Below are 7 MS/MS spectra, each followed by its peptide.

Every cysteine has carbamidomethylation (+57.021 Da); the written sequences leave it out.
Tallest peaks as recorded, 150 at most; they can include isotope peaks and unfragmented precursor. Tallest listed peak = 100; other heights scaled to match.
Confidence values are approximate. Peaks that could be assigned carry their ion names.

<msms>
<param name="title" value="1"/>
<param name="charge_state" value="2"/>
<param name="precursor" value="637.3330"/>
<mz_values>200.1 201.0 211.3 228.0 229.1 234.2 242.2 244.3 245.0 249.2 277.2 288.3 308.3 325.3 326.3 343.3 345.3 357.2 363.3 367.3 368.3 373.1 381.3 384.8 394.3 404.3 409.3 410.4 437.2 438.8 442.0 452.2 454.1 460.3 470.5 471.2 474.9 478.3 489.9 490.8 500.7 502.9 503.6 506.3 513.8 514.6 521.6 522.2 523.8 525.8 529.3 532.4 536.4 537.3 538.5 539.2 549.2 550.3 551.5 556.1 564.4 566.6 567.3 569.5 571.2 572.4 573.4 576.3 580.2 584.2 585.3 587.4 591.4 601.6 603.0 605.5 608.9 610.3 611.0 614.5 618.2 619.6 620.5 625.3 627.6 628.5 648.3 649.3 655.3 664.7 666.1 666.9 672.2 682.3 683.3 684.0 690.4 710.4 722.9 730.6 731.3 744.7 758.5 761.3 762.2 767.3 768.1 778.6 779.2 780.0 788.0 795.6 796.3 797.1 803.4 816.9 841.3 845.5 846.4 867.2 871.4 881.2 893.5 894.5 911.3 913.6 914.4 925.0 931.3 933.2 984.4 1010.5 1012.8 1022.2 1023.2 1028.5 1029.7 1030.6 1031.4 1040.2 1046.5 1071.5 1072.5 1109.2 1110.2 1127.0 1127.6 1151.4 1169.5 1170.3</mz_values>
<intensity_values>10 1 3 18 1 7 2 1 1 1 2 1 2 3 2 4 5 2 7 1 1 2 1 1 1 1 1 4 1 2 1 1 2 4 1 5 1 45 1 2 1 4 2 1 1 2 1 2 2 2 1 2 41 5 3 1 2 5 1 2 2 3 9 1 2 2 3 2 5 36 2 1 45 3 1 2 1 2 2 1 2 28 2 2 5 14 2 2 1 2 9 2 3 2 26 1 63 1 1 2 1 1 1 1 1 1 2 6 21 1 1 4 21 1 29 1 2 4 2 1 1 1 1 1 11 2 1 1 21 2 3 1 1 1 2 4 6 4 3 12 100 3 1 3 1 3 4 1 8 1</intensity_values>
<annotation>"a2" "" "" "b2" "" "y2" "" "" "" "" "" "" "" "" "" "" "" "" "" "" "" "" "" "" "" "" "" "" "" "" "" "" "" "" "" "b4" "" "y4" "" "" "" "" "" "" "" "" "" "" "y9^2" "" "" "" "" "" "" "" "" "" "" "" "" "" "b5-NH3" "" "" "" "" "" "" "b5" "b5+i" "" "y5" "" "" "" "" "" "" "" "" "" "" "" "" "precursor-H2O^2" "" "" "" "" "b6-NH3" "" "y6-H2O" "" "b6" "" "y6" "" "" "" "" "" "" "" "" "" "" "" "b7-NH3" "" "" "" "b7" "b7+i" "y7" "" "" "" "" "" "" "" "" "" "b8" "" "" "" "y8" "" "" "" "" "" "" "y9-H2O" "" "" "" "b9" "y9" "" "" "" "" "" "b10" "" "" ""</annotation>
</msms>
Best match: NLDQIVLDESK (99%)

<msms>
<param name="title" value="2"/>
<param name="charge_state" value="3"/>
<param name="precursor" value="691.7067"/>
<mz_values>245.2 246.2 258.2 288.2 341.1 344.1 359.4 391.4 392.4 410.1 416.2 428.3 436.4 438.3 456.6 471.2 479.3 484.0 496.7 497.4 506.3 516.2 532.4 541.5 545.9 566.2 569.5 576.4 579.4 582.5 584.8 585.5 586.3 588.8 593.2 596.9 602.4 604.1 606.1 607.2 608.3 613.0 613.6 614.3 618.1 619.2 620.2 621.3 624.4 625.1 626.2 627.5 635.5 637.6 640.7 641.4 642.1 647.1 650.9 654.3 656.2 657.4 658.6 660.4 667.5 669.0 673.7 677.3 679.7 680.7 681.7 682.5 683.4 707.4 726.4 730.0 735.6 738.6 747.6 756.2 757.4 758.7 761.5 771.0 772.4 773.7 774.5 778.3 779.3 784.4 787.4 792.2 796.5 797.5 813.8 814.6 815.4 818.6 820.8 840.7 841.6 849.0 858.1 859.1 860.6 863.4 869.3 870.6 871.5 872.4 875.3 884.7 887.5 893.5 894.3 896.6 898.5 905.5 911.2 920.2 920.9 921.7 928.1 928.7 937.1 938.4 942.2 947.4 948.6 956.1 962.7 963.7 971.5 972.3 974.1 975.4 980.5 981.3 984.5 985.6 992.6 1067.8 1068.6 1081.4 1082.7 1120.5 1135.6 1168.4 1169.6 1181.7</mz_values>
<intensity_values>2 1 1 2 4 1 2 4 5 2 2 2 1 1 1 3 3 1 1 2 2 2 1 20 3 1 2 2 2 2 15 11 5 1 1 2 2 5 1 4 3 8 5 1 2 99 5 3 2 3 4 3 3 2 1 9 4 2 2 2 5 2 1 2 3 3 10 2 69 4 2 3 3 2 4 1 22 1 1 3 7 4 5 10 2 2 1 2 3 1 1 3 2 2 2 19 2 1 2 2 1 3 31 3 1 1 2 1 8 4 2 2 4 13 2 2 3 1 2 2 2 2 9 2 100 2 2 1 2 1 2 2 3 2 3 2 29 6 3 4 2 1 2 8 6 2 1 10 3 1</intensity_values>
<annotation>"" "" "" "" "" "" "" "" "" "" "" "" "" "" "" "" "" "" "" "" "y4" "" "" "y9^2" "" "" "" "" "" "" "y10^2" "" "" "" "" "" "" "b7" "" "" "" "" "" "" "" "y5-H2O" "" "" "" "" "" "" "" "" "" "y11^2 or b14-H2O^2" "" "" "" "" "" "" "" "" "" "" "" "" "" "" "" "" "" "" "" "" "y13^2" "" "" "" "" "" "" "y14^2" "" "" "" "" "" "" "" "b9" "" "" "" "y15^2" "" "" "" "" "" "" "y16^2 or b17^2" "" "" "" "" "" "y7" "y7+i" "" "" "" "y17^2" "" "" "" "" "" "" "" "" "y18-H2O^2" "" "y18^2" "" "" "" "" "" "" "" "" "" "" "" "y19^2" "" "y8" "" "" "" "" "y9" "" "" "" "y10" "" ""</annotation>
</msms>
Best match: ISSASSASTISPLPHMFVIK (99%)

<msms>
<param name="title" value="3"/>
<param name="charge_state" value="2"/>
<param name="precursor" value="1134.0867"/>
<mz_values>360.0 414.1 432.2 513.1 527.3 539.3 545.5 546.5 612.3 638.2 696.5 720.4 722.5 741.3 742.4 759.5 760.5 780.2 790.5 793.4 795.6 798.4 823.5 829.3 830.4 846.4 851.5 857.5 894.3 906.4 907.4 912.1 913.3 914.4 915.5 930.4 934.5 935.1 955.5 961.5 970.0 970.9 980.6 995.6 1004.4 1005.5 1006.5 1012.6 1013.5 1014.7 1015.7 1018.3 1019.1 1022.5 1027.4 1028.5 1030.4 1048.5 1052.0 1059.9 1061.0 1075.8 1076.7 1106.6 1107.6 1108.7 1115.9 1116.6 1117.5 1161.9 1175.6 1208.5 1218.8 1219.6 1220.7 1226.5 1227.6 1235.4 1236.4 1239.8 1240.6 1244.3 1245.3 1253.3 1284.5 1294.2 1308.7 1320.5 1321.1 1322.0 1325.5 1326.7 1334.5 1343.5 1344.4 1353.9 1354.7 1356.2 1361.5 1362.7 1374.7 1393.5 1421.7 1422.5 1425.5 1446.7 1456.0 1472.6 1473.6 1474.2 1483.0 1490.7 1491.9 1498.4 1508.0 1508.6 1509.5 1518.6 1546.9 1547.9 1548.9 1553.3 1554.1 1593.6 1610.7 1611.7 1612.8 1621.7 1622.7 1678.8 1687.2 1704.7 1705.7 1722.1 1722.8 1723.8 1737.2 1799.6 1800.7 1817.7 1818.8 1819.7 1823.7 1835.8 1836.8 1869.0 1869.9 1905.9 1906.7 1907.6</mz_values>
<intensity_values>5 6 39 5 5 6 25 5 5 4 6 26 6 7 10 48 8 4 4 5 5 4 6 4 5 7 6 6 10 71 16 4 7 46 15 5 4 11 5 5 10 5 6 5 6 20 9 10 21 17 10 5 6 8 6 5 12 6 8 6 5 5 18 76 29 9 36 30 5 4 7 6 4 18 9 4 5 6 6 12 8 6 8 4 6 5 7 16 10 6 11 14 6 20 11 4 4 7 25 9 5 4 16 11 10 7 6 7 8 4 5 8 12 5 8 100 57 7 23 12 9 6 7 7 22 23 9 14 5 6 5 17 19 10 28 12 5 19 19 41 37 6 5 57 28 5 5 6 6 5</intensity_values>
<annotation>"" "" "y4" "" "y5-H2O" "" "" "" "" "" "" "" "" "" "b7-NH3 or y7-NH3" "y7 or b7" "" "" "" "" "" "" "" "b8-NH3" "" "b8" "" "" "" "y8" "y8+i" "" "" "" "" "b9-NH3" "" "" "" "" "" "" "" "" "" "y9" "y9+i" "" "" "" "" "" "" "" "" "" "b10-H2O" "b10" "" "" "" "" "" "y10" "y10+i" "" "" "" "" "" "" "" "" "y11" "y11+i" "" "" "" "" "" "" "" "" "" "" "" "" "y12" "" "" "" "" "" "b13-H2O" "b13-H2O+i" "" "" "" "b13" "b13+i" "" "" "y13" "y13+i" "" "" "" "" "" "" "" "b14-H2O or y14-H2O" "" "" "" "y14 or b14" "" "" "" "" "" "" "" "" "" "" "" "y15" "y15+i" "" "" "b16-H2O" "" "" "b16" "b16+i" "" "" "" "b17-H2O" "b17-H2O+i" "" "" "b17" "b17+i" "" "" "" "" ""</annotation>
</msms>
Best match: VDTESNISTTLTVFDVLPSTK (99%)

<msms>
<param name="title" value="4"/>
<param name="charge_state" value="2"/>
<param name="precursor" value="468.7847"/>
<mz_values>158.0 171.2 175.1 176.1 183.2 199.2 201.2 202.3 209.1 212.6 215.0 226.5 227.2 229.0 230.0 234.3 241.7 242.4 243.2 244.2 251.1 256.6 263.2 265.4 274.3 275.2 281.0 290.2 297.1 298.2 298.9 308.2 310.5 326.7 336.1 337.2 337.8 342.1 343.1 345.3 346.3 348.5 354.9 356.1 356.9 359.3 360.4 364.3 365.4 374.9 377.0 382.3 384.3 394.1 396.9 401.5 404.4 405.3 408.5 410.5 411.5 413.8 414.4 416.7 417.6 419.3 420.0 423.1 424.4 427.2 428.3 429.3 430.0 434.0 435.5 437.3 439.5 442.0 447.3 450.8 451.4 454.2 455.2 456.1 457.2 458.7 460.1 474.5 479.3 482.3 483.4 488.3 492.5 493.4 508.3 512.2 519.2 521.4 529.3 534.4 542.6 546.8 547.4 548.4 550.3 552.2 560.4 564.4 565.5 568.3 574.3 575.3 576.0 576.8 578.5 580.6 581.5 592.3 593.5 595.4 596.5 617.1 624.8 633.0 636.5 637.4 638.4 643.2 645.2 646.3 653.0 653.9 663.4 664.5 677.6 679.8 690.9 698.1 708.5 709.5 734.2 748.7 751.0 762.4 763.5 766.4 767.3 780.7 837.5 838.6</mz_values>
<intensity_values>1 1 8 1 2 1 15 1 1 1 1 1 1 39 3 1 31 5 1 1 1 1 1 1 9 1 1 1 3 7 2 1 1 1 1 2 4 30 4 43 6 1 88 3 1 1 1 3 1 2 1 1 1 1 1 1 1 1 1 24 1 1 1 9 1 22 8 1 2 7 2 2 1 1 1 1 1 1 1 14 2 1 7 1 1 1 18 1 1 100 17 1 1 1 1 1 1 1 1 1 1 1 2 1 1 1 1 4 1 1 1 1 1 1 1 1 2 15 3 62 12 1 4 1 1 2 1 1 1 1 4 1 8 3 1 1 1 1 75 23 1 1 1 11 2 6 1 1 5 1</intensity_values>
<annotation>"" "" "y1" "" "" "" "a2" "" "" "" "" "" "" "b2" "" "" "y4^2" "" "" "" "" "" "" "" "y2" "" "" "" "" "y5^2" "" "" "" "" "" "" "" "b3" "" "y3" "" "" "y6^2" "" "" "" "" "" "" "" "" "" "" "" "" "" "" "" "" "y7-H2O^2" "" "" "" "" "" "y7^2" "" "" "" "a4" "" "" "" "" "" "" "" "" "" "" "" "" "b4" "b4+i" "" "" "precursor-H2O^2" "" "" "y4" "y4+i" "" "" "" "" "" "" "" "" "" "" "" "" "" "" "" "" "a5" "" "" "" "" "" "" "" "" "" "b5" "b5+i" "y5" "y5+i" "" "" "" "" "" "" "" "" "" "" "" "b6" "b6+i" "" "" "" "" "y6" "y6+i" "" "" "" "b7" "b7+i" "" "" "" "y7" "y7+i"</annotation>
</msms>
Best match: VELLHAVR (99%)

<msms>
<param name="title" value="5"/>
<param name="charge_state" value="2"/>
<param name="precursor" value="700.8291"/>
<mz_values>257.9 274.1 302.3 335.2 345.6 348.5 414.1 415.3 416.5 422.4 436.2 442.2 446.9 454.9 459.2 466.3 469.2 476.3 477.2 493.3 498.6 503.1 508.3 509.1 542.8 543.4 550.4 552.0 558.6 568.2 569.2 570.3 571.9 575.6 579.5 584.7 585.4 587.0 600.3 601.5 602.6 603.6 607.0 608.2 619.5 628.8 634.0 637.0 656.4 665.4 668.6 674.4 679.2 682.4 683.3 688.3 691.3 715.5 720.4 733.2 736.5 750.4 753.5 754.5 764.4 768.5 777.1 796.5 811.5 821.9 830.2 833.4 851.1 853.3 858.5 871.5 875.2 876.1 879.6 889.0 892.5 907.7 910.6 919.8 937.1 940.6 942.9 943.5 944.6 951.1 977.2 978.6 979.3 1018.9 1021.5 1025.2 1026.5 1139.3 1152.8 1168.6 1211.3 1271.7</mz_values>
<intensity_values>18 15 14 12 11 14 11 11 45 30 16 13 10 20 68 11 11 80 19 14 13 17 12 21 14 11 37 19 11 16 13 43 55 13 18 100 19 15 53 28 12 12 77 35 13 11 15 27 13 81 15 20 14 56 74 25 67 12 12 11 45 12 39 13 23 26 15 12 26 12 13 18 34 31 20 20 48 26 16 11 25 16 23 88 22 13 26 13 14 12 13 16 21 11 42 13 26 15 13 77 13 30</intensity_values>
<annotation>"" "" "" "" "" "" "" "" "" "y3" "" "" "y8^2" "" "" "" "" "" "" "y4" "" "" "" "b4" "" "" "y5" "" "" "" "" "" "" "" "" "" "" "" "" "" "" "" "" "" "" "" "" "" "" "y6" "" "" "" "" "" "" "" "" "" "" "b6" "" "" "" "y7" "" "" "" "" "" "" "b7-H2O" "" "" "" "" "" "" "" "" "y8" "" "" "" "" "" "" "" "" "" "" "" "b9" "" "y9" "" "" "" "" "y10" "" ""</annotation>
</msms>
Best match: TMFEQVDGAFQK (99%)

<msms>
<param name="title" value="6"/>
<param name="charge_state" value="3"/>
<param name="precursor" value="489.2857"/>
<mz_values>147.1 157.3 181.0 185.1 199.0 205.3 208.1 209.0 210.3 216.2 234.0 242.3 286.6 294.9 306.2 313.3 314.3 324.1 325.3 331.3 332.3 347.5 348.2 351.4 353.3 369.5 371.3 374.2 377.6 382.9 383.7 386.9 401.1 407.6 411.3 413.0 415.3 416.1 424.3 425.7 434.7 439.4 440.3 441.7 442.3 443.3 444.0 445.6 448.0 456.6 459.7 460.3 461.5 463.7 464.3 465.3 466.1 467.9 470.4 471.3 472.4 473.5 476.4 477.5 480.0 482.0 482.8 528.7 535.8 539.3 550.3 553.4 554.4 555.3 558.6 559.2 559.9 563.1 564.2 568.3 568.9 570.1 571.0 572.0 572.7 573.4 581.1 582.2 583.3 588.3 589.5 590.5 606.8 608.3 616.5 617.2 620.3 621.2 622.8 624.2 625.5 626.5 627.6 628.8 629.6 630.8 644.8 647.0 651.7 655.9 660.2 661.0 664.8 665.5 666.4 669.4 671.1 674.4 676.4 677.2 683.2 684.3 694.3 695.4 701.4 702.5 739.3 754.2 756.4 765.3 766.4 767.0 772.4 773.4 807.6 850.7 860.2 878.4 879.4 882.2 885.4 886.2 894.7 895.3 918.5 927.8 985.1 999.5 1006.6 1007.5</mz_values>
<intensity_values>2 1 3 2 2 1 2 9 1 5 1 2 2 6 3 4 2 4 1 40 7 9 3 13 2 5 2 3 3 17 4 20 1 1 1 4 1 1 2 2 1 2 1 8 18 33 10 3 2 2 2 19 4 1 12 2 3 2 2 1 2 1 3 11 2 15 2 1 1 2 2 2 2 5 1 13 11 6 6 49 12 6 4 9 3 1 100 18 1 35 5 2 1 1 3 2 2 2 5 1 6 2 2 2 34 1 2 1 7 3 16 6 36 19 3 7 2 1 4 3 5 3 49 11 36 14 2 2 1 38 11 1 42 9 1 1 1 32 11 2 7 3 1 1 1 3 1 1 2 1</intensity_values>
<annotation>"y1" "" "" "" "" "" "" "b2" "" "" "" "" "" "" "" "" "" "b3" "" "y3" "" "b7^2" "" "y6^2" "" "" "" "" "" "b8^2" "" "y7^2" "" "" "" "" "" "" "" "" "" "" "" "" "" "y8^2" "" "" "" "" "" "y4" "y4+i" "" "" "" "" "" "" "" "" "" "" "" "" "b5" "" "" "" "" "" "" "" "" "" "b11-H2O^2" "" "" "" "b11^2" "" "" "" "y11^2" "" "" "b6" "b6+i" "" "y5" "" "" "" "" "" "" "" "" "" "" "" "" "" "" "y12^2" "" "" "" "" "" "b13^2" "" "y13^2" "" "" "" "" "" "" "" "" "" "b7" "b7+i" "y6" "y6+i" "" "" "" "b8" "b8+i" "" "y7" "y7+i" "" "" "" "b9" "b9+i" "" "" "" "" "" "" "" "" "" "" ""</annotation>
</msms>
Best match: HADSAVLALKEPSK (99%)

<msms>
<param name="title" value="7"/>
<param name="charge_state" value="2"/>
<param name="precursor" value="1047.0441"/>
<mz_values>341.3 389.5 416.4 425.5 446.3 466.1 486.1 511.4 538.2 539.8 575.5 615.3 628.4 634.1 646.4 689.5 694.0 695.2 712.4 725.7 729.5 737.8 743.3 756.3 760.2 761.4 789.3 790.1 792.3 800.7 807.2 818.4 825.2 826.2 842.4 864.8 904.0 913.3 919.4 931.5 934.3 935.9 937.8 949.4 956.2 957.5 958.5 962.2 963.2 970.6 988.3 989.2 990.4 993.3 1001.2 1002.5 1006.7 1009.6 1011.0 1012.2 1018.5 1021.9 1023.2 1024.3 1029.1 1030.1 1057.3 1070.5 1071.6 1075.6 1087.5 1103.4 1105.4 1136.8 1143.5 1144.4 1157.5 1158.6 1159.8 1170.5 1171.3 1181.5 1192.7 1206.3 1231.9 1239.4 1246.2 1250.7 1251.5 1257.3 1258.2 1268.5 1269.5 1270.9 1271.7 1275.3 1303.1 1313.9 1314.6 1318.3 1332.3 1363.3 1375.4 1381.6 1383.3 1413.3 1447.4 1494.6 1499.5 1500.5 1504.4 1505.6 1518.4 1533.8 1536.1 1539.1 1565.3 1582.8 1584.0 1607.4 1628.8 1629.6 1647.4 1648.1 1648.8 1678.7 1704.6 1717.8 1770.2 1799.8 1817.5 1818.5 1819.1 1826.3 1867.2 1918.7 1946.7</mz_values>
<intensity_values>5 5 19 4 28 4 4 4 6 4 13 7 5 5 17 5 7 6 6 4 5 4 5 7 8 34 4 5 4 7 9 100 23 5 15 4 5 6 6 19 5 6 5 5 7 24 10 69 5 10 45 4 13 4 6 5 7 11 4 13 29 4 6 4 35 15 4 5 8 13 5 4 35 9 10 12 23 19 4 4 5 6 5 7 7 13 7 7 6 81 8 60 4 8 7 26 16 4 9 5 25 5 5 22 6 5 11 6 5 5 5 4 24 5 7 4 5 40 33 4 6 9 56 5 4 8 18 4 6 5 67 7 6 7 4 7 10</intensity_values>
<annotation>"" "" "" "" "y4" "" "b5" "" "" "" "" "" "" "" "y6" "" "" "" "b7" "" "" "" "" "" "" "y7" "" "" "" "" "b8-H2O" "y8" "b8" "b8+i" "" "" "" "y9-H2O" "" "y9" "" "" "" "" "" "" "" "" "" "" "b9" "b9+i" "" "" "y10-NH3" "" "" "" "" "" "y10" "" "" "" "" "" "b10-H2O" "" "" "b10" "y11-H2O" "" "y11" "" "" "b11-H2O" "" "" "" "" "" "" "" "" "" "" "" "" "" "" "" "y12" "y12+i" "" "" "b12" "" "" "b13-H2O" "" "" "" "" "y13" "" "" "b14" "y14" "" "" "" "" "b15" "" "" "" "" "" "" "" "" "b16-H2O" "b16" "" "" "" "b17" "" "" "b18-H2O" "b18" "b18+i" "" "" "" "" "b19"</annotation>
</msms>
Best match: DLSGLLLLYSSLGDAEGIEK (99%)

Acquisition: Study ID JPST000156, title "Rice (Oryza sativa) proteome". The sample is from Oryza sativa. Tryptic digests of cultured rice cell proteins, optionally fractionated by SCX or IEF; nanoLC-MS/MS on an LTQ Orbitrap hybrid ion trap-orbitrap. Cleaved with trypsin. MS/MS acquired on LTQ Orbitrap. Expect fragment mass errors of up to 0.5 m/z.